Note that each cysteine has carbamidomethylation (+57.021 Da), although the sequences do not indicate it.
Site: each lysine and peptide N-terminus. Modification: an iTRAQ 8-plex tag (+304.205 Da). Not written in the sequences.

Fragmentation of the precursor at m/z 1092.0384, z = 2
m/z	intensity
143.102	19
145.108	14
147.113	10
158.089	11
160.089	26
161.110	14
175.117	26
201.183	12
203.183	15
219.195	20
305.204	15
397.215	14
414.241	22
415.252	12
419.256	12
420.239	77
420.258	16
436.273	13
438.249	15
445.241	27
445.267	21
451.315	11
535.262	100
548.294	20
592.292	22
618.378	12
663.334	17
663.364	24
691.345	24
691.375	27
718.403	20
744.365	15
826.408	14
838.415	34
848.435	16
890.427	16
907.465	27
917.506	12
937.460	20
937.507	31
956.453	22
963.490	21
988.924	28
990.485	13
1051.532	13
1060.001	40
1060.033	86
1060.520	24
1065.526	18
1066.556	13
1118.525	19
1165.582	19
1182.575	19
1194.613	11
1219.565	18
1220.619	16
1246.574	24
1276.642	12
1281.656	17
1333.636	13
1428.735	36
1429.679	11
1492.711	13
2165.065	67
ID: DDGVFVQEVM[Oxidation]QNSPAAR, probability 99%
Modifications: oxidation on M10; Error: -0.4 ppm; Share of listed intensity explained: 41%; Bonds covered: 11 of 16; Protein match: AHNAK nucleoprotein (Ahnak, E9Q616); Taxon: Mus musculus; Neutral mass: 2182.062 Da; Residues the ladder does not order: M10-S13, P14-A16
Annotated peaks:
y1-NH3+	158.09
y1+	175.12
y4-NH3+	397.22
y4+	414.24
b1+	420.24
b2+	535.26
b3+	592.29
b4+	691.35
y8-CH4SO+	826.41
b5+	838.42
y8+	890.43
b6+	937.51
prec-CH4SO++	1060.03
b7+	1065.53
y10+	1118.53
y11-CH4SO+	1182.58
b8+	1194.61
y11+	1246.57
b9-NH3+	1276.64
y13+	1492.71

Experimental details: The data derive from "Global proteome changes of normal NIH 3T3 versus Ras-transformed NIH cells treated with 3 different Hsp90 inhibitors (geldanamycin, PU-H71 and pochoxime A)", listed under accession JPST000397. Biological source: Mus musculus. Sample conditions: material: cultured fibroblast cells; time: 24 h treatment; medium: DMEM with 10% fetal bovine serum; mixed in run: normal NIH-3T3 and Ras-transformed NIH-3T3 cells treated with vehicle (DMSO), geldanamycin, PU-H71 or pochoxime A. Digestion protease: trypsin. Instrument | TripleTOF 5600.